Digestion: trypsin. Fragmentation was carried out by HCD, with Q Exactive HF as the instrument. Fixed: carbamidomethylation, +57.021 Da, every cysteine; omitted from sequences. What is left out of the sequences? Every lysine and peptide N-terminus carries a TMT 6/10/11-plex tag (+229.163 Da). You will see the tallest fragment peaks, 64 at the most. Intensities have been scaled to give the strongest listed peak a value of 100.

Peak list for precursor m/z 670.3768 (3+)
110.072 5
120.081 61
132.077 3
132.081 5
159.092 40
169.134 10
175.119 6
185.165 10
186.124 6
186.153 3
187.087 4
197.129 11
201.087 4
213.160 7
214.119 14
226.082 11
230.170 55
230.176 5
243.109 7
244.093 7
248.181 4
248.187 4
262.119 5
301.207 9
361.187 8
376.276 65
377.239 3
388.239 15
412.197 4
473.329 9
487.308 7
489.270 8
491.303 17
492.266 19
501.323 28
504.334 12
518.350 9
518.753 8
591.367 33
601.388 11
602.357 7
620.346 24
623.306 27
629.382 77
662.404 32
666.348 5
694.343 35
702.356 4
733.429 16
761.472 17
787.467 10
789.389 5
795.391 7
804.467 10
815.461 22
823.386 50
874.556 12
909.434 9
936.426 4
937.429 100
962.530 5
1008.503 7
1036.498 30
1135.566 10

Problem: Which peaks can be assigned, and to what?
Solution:
376.276,y1
504.334,y2
591.367,y3
662.404,y4
761.472,y5
874.556,y6
377.239,b1
492.266,b2
623.306,b3
694.343,b4
823.386,b5
937.429,b6
1036.498,b7
1135.566,b8
666.348,a4
795.391,a5
909.434,a6
1008.503,a7
185.165,internal VI-CO
186.124,internal NV-CO
201.087,internal AE
213.160,internal VI
214.119,internal NV
226.082,internal EN-H2O
244.093,internal EN
120.081,immonium F
230.170,intact tag

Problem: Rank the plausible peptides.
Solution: FDMAENVVIVASQK (confidence 99%)

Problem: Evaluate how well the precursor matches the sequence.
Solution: The m/z should be 670.3762 in theory, so the error is +0.8 ppm.

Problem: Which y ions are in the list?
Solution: y1, y2, y3, y4, y5 and y6.

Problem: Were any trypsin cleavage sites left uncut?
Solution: Count: 0.